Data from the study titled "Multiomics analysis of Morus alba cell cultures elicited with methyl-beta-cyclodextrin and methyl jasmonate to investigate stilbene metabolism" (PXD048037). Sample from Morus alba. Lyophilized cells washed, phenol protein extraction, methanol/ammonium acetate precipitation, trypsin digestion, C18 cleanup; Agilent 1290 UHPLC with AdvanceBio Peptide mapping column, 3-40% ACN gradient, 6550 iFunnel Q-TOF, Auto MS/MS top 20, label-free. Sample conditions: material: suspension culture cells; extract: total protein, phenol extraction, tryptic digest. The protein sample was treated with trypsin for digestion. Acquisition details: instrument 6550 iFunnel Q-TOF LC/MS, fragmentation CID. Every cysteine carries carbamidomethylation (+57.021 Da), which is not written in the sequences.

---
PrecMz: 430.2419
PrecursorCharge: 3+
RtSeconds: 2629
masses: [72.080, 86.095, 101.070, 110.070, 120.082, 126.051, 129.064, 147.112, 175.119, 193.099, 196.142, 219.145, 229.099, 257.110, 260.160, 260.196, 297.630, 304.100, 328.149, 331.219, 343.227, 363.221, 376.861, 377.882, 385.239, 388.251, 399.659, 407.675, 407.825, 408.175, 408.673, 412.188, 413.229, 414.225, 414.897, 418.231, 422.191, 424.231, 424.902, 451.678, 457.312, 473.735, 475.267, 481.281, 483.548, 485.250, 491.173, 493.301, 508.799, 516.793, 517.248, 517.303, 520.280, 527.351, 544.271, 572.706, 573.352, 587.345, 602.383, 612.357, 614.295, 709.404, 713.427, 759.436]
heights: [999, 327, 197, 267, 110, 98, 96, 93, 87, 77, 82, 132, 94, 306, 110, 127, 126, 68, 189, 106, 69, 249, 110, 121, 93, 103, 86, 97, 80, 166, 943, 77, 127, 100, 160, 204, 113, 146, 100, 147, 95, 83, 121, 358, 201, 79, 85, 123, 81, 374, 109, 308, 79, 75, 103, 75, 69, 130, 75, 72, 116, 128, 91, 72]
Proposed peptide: [+27.9949]-EVAVHLHSLGAK (prob. 70%); something else (prob. 30%)
Fragment annotation: 72.080 is imm(V); 86.095 is imm(L/I); 110.070 is imm(H); 147.112 is y1; 257.110 is b2; 328.149 is b3; 363.221 is y7^2+; 388.251 is y4; 424.231 is p-H2O^3+; 481.281 is y9^2+; 516.793 is y10^2+; 612.357 is y6